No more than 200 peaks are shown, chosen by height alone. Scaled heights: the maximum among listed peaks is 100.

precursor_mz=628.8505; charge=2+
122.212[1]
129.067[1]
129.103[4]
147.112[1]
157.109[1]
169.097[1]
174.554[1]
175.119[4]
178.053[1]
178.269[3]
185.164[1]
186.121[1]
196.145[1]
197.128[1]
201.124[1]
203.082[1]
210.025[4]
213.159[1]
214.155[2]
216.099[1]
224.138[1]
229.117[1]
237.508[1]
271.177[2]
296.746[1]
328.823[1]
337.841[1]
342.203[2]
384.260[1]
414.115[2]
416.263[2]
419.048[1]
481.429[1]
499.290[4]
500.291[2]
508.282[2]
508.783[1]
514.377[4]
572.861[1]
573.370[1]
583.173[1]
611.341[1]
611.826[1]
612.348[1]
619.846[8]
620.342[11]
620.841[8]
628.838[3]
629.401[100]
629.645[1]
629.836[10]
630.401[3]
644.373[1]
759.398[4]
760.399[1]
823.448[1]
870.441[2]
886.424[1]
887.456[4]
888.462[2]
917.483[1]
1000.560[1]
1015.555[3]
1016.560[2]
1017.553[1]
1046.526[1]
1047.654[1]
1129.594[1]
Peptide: QIKQDLDQLR
Estimated confidence: high, 99%
Next best: none
Modified residues: none
Molecular formula: C53H93N17O18
Calculated mass: 1255.6884 Da
Source protein: Inositol 1,4,5-trisphosphate-gated calcium channel ITPR1 (Itpr1, P11881)
Position in protein: 1114-1123
Species: Mus musculus
Matched peaks: 620.342 -> precursor-NH3++, 619.846 -> precursor-H2O++, 620.841 -> precursor-NH3++ isotope, 887.456 -> y(7), 175.119 -> y(1), 759.398 -> y(6), 1015.555 -> y(8), 1016.560 -> y(8) isotope, 214.155 -> a(2), 416.263 -> y(3), 271.177 -> y(2)-NH3, 508.282 -> y(8)++, 888.462 -> y(7) isotope, 870.441 -> y(7)-NH3, 644.373 -> y(5), 229.117 -> internal DL, 508.783 -> y(8)++ isotope, 760.399 -> y(6) isotope, 823.448 -> b(7)-H2O, 201.124 -> internal DL-CO, 224.138 -> b(2)-H2O, 157.109 -> y(1)-H2O

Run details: The sample under study is from Mus musculus. Recorded for this sample: material: kidney; time: adult; extract: 80S ribosome (monosome) proteins. The proteins underwent trypsin digestion. The instrument in this experiment was Orbitrap Fusion Lumos; ions were fragmented by HCD.